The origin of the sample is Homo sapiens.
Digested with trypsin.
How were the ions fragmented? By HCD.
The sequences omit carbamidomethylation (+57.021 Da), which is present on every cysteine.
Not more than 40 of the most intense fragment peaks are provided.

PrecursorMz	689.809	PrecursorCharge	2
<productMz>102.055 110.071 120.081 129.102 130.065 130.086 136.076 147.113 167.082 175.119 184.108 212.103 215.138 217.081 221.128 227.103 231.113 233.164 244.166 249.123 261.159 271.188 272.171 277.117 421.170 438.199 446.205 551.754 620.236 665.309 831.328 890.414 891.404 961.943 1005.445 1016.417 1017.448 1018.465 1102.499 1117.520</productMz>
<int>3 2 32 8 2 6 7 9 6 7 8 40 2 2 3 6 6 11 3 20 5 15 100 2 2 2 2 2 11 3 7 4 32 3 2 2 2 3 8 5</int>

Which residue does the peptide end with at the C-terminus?
Arginine, i.e. R.

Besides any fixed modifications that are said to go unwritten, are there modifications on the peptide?
No.

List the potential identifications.
EFPNPEMFDPR, confident, 99%

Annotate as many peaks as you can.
{"175.119": "y1", "272.171": "y2", "665.309": "y5", "891.404": "y7", "446.205": "y7++", "1005.445": "y8", "1102.499": "y9", "551.754": "y9++", "277.117": "b2", "102.055": "a1", "249.123": "a2", "184.108": "int. PN-CO", "212.103": "int. PN", "227.103": "int. PE", "438.199": "int. PNPE", "620.236": "int. PEMFD", "120.081": "immonium F"}

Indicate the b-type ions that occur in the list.
b2.

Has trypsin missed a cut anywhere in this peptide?
Missed cleavages: none.

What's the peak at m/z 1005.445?
The peak at m/z 1005.445 is y8: the last 8 residues (NPEMFDPR), charge 1+.